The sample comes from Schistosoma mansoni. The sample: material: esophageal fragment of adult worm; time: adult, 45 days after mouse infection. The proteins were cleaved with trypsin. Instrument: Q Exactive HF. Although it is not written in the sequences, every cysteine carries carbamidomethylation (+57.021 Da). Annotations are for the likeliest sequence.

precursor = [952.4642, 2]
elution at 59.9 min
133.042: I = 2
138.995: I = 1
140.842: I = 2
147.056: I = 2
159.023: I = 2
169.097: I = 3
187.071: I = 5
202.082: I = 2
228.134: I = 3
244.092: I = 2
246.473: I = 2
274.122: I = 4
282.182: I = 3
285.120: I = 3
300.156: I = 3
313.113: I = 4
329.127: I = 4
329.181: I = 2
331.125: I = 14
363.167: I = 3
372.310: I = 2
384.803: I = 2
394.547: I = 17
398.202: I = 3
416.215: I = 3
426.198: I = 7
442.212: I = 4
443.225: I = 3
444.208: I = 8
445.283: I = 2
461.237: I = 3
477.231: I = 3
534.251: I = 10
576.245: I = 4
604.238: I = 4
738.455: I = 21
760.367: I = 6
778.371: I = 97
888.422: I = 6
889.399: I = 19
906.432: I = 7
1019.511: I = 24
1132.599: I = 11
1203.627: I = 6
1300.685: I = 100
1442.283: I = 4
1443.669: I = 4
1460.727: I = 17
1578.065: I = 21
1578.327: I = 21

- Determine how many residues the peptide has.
  The peptide is 19 residues long.

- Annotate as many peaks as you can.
  477.231: y5, 534.251: y6, 778.371: y8, 906.432: y9, 1019.511: y10, 1132.599: y11, 1203.627: y12, 1300.685: y13, 1460.727: y14, 202.082: b3, 331.125: b4, 444.208: b5, 604.238: b6, 760.367: y8-H2O, 888.422: y9-H2O, 889.399: y9-NH3, 313.113: b4-H2O, 426.198: b5-H2O, 416.215: a5, 576.245: a6, 169.097: internal PA, 187.071: internal GE, 244.092: internal GGE, 274.122: internal LC, 282.182: internal PAI, 300.156: internal GEL, 329.127: internal CPA, 442.212: internal LCPA, 133.042: Imm-C(cam)

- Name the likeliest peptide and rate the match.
  1. SGGELCPAIIQPFGGGSEK, probability 99%